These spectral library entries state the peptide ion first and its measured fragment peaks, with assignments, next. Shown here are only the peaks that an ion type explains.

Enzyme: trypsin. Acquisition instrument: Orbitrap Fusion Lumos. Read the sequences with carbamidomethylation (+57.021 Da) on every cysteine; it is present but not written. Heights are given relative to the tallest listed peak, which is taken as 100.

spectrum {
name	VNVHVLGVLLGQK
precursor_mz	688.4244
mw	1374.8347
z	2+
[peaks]
1276.774 [12] y12
1162.731 [15] y11
1063.661 [92] y10
931.569 [26] b9
926.602 [62] y9
827.534 [100] y8
818.487 [33] b8
719.418 [19] b7
714.448 [50] y7
662.400 [17] b6
558.360 [24] y5
549.313 [40] b5
521.319 [15] a5
450.246 [65] b4
445.276 [27] y4
422.249 [30] a4
383.264 [11] internal LGVL
351.175 [9] internal NVH
336.202 [9] internal VHV
332.192 [40] y3
313.185 [7] b3
275.172 [7] y2
270.180 [11] internal VLG
258.144 [10] y2-NH3
257.162 [10] y2-H2O
237.134 [33] internal VH
227.176 [7] internal LL
214.118 [54] b2
209.140 [22] internal VH-CO
147.113 [17] y1
130.086 [8] y1-NH3
129.102 [21] y1-H2O
110.071 [42] imm. H
}
Chance of being right: 99%

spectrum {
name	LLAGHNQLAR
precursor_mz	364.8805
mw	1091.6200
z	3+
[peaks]
795.421 [13] y7
738.400 [16] y6
601.342 [26] y5
487.296 [6] y4
266.126 [4] internal AGH
199.180 [8] a2
175.119 [37] y1
158.092 [5] y1-NH3
110.071 [100] imm. H
}
Chance of being right: 99%

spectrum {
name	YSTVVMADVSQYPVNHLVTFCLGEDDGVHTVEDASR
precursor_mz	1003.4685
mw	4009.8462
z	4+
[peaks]
3045.396 [25] y27
2830.304 [26] y25
2667.244 [100] y24
2649.217 [35] y24-H2O
2357.077 [18] y21
2220.010 [18] y20
2106.943 [16] y19
2007.872 [20] y18
1599.719 [22] y15
1486.640 [60] y14
1300.578 [28] y12
1185.540 [48] y11
1070.521 [78] y10
914.432 [97] y8
777.373 [61] y7
676.325 [30] y6
660.384 [19] internal PVNHLV
577.256 [23] y5
561.314 [25] internal PVNHL
451.219 [15] b4
448.715 [15] y8-H2O(2+)
448.220 [37] y4
433.207 [41] b4-H2O
423.222 [14] a4
417.180 [19] internal VMAD
334.139 [85] b3-H2O
333.187 [49] y3
318.111 [32] internal MAD
251.104 [18] b2
233.092 [16] b2-H2O
216.097 [17] y4-NH3(2+)
201.123 [14] internal TV
173.128 [18] internal TV-CO
136.076 [35] imm. Y
110.071 [16] imm. H
}
Chance of being right: 99%

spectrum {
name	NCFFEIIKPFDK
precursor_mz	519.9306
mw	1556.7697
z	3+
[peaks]
1283.691 [27] y10
1136.631 [100] y9
989.564 [60] y8
971.549 [24] y8-H2O
860.523 [60] y7
747.437 [42] y6
729.432 [10] y6-H2O
634.354 [45] y5
616.340 [7] y5-H2O
506.260 [100] y4
488.251 [10] y4-H2O
424.186 [18] internal FFE
390.202 [13] internal FEI
360.154 [11] internal PFD
295.143 [15] internal FF
277.118 [33] internal FE
275.080 [16] b2
267.149 [31] internal FF-CO
262.139 [16] y2
249.123 [15] internal FE-CO
247.086 [9] a2
242.185 [7] internal IK
147.113 [14] y1
133.042 [7] imm. C(cam)
130.086 [11] y1-NH3
129.102 [41] y1-H2O
120.081 [53] imm. F
}
Chance of being right: 99%

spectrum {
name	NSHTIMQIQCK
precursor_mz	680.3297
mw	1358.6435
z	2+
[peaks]
1227.604 [15] y10-H2O
1158.570 [46] y9
1140.566 [65] y9-H2O
1021.514 [90] y8
925.458 [15] b8
920.469 [69] y7
812.367 [39] b7
807.386 [69] y6
794.364 [13] b7-H2O
684.313 [17] b6
676.340 [19] y5
553.271 [19] b5
548.286 [21] y4
535.264 [29] b5-H2O
440.188 [29] b4
435.202 [26] y3
422.179 [24] b4-H2O
418.176 [41] y3-NH3
417.190 [30] y3-H2O
404.198 [15] y6(2+)
339.141 [29] b3
321.130 [25] b3-H2O
307.143 [100] y2
289.133 [18] y2-H2O
260.108 [14] internal MQ
239.114 [35] internal HT
147.113 [23] y1
133.043 [16] imm. C(cam)
130.086 [15] y1-NH3
129.102 [30] y1-H2O
110.071 [73] imm. H
101.071 [14] imm. Q
}
Chance of being right: 99%

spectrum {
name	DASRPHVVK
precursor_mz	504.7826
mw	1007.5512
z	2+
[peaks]
1008.562 [49] prec
893.534 [8] y8
862.453 [19] b8
834.458 [17] a8
822.494 [4] y7
805.467 [2] y7-NH3
763.384 [53] b7
735.388 [40] a7
664.316 [100] b6
636.320 [28] a6
579.361 [4] y5
430.204 [8] b4
345.250 [3] y3
246.181 [21] y2
235.119 [3] internal PH
228.170 [3] y2-H2O
187.071 [3] b2
159.076 [6] a2
147.113 [22] y1
130.086 [11] y1-NH3
129.102 [16] y1-H2O
110.071 [9] imm. H
}
Chance of being right: 99%